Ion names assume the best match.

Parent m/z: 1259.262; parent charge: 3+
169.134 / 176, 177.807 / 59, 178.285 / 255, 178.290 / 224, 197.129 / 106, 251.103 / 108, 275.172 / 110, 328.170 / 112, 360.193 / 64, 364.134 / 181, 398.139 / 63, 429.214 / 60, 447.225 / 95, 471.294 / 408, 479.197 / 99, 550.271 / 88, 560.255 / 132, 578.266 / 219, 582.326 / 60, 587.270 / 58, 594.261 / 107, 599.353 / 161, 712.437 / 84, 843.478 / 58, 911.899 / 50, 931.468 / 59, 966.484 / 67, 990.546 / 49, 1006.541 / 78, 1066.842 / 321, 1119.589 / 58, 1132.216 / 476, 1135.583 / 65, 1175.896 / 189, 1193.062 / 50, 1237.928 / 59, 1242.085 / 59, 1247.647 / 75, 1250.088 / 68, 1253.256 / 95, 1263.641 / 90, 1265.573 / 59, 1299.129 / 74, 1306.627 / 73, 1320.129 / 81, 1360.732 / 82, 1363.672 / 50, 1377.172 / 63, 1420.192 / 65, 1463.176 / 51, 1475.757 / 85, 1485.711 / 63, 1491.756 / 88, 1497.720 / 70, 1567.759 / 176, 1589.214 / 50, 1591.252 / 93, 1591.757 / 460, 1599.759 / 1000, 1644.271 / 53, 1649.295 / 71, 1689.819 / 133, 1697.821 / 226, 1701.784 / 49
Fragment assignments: [(275.17, "y3"), (471.29, "y5"), (599.35, "y6"), (712.44, "y7"), (1006.54, "y9"), (1135.58, "y10"), (1263.64, "y11"), (1491.76, "y13"), (1193.06, "y22++"), (1250.09, "y23++"), (1306.63, "y24++"), (1420.19, "y26++"), (1485.71, "y27++"), (1599.76, "y29++"), (1649.30, "y30++"), (1697.82, "y31++"), (1132.22, "y31+++"), (1175.90, "y32+++"), (251.10, "b2"), (479.20, "b4"), (578.27, "b5"), (1589.21, "b28++"), (1701.78, "b30++"), (582.33, "y6-NH3"), (1567.76, "y29-CH4SO++"), (1591.25, "y29-NH3++"), (364.13, "b3-H2O"), (560.26, "b5-H2O"), (550.27, "a5"), (1237.93, "precursor-CH4SO+++"), (1253.26, "precursor-H2O+++"), (169.13, "int(PV-CO)"), (197.13, "int(PV)"), (328.17, "int(MPV)"), (587.27, "int(PMMNI)")]
Possible sequences:
* YSMPVPMMNIINGGEHADNNVDIQEFM[Oxidation]IQPVGAK, moderate, 65%
* YSMPVPMM[Oxidation]NIINGGEHADNNVDIQEFMIQPVGAK, very low, 20%
* YSMPVPMMNIINGGEH[Oxidation]ADNNVDIQEFMIQPVGAK, very low, 15%
Source protein: Enolase (eno, P0A6Q1)
Position in protein: 144-177
Organism: Escherichia coli
Precursor neutral mass: 3774.764 Da

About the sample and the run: Taxonomy: Escherichia coli. Recorded for this sample: fraction: peptide SEC fraction 5. Protein digestion was performed with trypsin. Instrument and fragmentation method: Orbitrap Fusion Lumos, HCD.